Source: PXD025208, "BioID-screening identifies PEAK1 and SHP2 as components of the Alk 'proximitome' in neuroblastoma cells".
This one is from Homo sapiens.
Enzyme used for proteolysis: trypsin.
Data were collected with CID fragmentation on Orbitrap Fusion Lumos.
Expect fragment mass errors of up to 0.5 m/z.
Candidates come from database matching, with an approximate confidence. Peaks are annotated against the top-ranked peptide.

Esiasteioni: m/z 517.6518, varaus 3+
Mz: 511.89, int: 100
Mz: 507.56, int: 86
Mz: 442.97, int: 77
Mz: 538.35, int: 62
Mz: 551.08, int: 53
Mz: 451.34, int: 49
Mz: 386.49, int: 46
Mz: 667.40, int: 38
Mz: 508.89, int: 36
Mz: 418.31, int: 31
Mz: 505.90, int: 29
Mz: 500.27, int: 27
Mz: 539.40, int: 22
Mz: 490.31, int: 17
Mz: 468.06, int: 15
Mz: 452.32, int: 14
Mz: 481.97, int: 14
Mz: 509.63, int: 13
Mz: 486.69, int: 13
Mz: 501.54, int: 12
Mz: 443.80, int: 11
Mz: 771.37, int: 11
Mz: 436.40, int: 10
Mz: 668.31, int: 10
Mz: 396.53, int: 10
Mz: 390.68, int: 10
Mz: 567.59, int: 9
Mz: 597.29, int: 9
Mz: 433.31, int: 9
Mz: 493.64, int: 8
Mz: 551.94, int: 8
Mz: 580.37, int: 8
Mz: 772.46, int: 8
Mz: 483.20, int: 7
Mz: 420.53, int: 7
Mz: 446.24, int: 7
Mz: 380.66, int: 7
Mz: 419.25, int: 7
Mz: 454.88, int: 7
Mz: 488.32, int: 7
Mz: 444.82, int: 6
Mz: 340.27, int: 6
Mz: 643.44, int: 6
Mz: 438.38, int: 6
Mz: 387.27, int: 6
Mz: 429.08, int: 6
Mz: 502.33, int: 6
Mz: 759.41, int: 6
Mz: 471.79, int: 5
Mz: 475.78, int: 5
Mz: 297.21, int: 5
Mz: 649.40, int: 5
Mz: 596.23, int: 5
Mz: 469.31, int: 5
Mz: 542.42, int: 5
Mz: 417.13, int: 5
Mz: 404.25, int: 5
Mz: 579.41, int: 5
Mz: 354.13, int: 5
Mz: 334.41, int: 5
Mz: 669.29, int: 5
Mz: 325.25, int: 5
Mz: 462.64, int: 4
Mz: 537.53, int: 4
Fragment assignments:
451.34,y1 +K(tmtpro)
538.35,y2 +S
667.40,y3 +E
390.68,y4^2+ +L
454.88,y5^2+ +Q
567.59,y7^2+ +PQ
418.31,b1 +(tmtpro)-I
643.44,b3 +PQ
771.37,b4 +Q
386.49,b4^2+
442.97,b5^2+ +L
507.56,b6^2+ +E
551.08,b7^2+ +S
433.31,y1-H2O
649.40,y3-H2O
511.89,p-H2O^3+
419.25,b1 isotope
452.32,y1 isotope
539.40,y2 isotope
668.31,y3 isotope
Proposed sequence: (tmtpro)-IPQQLESK(tmtpro), high, 99%
Mods: a TMTpro tag on the N-terminus and a TMTpro tag on K8
Elemental formula: C57[13C]14H121N13[15N]4O20
Mass error: +0.7 ppm
Explained intensity: 62%
Cleavages seen: 6 of 7
Source protein: Eukaryotic translation initiation factor 5B (EIF5B, O60841)
Location: 454-461
Taxon: Homo sapiens
Observed mass: 1549.934 Da
Order taken from the database: P2-Q3